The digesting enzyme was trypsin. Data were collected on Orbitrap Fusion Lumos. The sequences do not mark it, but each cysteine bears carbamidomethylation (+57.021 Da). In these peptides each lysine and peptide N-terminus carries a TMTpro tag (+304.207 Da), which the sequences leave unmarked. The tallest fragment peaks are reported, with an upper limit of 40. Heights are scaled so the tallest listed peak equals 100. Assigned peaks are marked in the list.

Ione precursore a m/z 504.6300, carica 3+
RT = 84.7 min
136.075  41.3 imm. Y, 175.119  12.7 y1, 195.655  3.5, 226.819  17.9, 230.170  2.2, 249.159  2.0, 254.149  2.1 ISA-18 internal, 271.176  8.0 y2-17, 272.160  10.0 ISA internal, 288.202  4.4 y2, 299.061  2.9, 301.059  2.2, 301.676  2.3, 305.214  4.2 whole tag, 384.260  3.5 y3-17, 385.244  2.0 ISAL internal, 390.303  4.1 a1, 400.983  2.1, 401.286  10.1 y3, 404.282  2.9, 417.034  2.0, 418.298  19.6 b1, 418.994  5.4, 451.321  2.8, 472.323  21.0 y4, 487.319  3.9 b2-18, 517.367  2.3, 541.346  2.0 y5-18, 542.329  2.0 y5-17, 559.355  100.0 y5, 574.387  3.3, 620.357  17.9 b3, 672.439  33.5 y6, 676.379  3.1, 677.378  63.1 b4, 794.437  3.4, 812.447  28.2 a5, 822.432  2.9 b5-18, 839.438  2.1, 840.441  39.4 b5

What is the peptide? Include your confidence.
ISDGYISALLR, 99%

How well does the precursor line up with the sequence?
Calculated m/z: 504.6299; error: +0.1 ppm.

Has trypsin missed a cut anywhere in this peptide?
No missed sites.

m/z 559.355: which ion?
The annotation at m/z 559.355 is y5, which stands for the last 5 residues (SALLR), charge 1+.

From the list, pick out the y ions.
y1, y2, y3, y4, y5 and y6.